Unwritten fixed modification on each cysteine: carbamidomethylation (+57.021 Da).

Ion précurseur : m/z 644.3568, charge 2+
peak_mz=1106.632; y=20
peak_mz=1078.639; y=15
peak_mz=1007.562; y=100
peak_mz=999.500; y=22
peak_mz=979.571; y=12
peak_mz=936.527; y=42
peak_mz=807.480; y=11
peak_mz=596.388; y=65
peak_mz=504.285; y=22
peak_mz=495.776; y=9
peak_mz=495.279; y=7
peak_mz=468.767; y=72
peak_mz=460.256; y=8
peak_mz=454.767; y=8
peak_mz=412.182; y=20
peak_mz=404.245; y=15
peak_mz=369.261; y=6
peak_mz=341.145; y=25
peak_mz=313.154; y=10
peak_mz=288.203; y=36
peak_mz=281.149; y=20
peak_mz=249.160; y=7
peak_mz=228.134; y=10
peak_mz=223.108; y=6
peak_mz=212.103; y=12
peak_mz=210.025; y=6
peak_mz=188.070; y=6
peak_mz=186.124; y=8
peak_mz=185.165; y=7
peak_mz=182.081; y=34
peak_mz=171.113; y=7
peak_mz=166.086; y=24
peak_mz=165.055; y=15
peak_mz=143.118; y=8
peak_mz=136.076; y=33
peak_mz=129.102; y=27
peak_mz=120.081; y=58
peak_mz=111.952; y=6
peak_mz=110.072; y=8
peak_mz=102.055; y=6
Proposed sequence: VIRVQPNEAVY
Match confidence: 99%
Competing matches: none
Formula: C58H94N16O17; Precursor mass error: +0.6 ppm; Intensity explained: 70%; Bonds covered: 6 of 10; Source protein: Glucose-6-phosphate 1-dehydrogenase (G6PD, P11413); Location: 391-401; Organism: Homo sapiens; Order not fixed by the main ion series: V1-R3, V4-Q5, P6-N7
Assignments: 182.081 y1; 281.149 y2; 369.261 b3; 596.388 b5; 807.480 b7; 404.245 b7²⁺; 936.527 b8; 468.767 b8²⁺; 1007.562 b9; 504.285 b9²⁺; 1106.632 b10; 460.256 b8-NH3²⁺; 495.279 b9-H2O²⁺; 495.776 b9-NH3²⁺; 185.165 a2; 979.571 a9; 1078.639 a10; 143.118 AV-CO internal; 171.113 AV internal; 212.103 PN internal; 228.134 VQ internal; 341.145 PNE internal; 412.182 PNEA internal; 102.055 immonium E; 136.076 immonium Y

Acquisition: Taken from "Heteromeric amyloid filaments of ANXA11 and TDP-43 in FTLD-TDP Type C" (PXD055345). This sample is of Homo sapiens origin. Conditions of this sample: material: prefrontal cortex, sarkosyl-insoluble filament extract; clinical group: FTLD-TDP type C; extract: sarkosyl-insoluble, chymotrypsin digest; fraction: 4. The protein sample was treated with chymotrypsin for digestion. MS instrument: Q Exactive Plus | fragmentation: HCD.